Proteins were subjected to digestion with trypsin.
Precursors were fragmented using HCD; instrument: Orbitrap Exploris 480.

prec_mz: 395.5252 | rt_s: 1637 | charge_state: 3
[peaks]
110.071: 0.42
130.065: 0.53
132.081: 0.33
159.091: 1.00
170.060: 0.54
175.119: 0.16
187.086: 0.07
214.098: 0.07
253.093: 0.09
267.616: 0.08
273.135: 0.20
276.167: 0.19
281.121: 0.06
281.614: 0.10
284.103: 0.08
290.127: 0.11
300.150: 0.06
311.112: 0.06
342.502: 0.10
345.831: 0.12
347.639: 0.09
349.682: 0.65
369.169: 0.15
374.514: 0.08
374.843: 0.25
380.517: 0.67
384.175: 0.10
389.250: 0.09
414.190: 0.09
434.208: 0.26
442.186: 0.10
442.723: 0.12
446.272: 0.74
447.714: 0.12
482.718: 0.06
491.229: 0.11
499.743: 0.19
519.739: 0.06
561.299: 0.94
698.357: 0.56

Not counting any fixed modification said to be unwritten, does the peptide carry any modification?
The answer is no.

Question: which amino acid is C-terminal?
Arginine, i.e. R.

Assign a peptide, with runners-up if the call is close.
1. WNWHDGLTR | 99%

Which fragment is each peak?
175.119 → y1
276.167 → y2
389.250 → y3
446.272 → y4
561.299 → y5
698.357 → y6
349.682 → y6^2+
442.723 → y7^2+
499.743 → y8^2+
434.208 → y7-NH3^2+
491.229 → y8-NH3^2+
284.103 → b2-NH3
273.135 → a2
253.093 → internal HD
110.071 → Imm-H
159.091 → Imm-W